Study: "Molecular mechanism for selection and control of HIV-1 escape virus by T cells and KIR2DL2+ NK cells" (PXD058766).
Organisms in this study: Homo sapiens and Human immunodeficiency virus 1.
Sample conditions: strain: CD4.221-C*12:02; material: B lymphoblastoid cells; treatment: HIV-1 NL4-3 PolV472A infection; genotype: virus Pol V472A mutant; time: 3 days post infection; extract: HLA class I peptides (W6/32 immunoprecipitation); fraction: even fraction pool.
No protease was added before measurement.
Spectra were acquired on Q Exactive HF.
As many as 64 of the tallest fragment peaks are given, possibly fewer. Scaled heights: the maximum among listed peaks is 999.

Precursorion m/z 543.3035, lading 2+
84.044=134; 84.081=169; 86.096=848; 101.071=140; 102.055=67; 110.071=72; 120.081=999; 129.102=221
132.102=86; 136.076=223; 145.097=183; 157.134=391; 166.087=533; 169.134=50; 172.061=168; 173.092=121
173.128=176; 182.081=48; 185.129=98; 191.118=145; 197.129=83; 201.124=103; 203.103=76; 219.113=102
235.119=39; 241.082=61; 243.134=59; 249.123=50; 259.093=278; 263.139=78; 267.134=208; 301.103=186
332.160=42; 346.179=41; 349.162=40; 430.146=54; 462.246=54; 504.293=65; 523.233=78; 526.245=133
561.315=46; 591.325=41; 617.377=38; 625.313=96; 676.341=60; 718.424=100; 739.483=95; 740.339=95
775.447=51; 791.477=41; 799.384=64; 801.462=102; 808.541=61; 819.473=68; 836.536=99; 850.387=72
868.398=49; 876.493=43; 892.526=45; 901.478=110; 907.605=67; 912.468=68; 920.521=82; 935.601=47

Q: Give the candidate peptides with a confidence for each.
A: AIYRITTTF
Assignment confidence: high

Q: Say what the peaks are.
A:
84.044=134 ?; 84.081=169 ?; 86.096=848 immonium L/I; 101.071=140 ?; 102.055=67 ?; 110.071=72 ?; 120.081=999 immonium F; 129.102=221 ?
132.102=86 ?; 136.076=223 immonium Y; 145.097=183 ?; 157.134=391 a2; 166.087=533 y1; 169.134=50 ?; 172.061=168 ?; 173.092=121 ?
173.128=176 ?; 182.081=48 ?; 185.129=98 b2; 191.118=145 ?; 197.129=83 ?; 201.124=103 ?; 203.103=76 internal TT; 219.113=102 ?
235.119=39 ?; 241.082=61 ?; 243.134=59 ?; 249.123=50 y2-H2O; 259.093=278 ?; 263.139=78 ?; 267.134=208 y2; 301.103=186 ?
332.160=42 ?; 346.179=41 ?; 349.162=40 ?; 430.146=54 ?; 462.246=54 ?; 504.293=65 b4; 523.233=78 ?; 526.245=133 ?
561.315=46 ?; 591.325=41 ?; 617.377=38 b5; 625.313=96 ?; 676.341=60 ?; 718.424=100 b6; 739.483=95 ?; 740.339=95 ?
775.447=51 ?; 791.477=41 a7; 799.384=64 ?; 801.462=102 b7-H2O; 808.541=61 ?; 819.473=68 b7; 836.536=99 ?; 850.387=72 ?
868.398=49 ?; 876.493=43 ?; 892.526=45 a8; 901.478=110 y7; 907.605=67 ?; 912.468=68 ?; 920.521=82 b8; 935.601=47 ?
Probably co-isolated: FAQDVGRM[+15.9949]F/2 at m/z 543.76, with 219.113 -> b2 | 526.245 -> y4 | 625.313 -> y5 | 740.339 -> y6 | 868.398 -> y7